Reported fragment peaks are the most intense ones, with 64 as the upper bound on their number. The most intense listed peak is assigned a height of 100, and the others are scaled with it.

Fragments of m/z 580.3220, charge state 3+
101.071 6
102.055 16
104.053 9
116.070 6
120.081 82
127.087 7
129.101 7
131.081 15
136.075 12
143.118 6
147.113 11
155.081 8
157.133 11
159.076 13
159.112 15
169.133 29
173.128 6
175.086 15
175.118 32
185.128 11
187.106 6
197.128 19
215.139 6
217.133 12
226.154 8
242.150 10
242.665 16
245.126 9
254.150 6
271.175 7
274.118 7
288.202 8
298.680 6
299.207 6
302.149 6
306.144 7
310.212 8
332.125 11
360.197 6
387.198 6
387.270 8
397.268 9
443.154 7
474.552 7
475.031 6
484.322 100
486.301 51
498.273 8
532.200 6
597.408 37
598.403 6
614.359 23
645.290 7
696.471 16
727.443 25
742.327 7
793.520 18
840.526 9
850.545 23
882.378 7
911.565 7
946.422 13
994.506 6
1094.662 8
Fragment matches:
484.322 y4
120.081 imm. F
597.408 y5
175.118 y1
169.133 int(PV-CO)
850.545 y8
197.128 int(PV)
793.520 y7
696.471 y6
242.665 y4 2+
102.055 imm. E
946.422 b8
217.133 int(PF-CO)
185.128 b2
332.125 int(W[Oxidation]E)
157.133 a2
245.126 int(PF)
397.268 y7 2+
288.202 y2
1094.662 y10
310.212 int(PVL)
387.270 y3
155.081 int(GP)
742.327 b6
274.118 int(AW[Oxidation])
645.290 b5
127.087 int(GP-CO)
271.175 y2-NH3
299.207 y5 2+
254.150 int(GPV)
302.149 int(PFG)
387.198 b3
532.200 int(AW[Oxidation]EE)
Possible peptides: {"IAW[Oxidation]EEPFGPVLPVIR": 0.90}
Modified residues: oxidation on W3
Elemental formula: C84H127N19O21
Calculated mass: 1737.9454 Da
Share of listed intensity explained: 63%
Bonds covered: 12 of 14
Order taken from the database: I1-A2

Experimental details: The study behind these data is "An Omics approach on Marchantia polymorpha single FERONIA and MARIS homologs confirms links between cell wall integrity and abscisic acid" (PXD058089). This sample is of Marchantia polymorpha origin. Sample conditions: run type: fraction series; material: thallus with rhizoids; pooled conditions: Tak-1, Tak-2, Mpfer-1, Mpmri-1; extract: strong cation exchange fractionation; fraction: SCX fraction 8. The protease here was trypsin. Fragmentation was carried out by HCD, with Q Exactive Plus as the instrument.